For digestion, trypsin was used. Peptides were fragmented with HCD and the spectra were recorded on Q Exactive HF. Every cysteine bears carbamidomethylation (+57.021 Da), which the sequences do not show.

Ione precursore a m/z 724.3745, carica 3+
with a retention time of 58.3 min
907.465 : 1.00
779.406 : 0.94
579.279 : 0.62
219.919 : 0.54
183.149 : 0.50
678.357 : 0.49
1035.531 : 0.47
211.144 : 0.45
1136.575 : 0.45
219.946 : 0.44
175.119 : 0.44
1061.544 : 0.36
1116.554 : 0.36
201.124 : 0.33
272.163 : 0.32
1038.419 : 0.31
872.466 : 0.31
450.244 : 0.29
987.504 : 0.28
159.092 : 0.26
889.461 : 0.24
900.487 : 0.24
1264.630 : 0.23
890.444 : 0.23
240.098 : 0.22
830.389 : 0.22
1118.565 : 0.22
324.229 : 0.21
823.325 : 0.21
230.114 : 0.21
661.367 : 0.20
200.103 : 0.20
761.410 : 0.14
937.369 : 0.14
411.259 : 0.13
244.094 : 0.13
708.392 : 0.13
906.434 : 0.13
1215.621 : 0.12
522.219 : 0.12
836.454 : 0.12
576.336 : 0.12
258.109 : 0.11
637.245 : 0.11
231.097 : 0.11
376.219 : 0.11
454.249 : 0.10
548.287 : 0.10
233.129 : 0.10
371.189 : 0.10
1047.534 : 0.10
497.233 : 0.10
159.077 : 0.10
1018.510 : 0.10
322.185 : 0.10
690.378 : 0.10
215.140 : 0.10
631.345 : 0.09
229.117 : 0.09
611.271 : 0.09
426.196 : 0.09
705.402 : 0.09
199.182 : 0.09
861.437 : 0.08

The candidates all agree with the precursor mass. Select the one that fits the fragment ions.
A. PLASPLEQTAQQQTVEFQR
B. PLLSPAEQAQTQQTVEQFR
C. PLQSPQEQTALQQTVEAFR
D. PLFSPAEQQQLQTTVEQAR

PLLSPAEQAQTQQTVEQFR, candidate B. Matched b and y ion counts: 12 for A, 15 for B, 3 for C and 3 for D.

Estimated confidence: confident, 99%
Matched peaks:
* 175.12 = y1
* 183.15 = a2
* 200.10 = int QA
* 201.12 = int LS
* 211.14 = b2
* 229.12 = int VE
* 230.11 = int QT
* 240.10 = int EQ-H2O
* 258.11 = int EQ
* 322.19 = y2
* 324.23 = b3
* 411.26 = b4
* 426.20 = int PAEQ
* 450.24 = y3
* 497.23 = int PAEQA
* 579.28 = y4
* 678.36 = y5
* 690.38 = b7-H2O
* 708.39 = b7
* 779.41 = y6
* 836.45 = b8
* 889.46 = b9-H2O
* 890.44 = b9-NH3
* 907.47 = y7
* 1018.51 = b10-NH3
* 1035.53 = b10
* 1118.57 = b11-H2O
* 1136.58 = b11
* 1264.63 = b12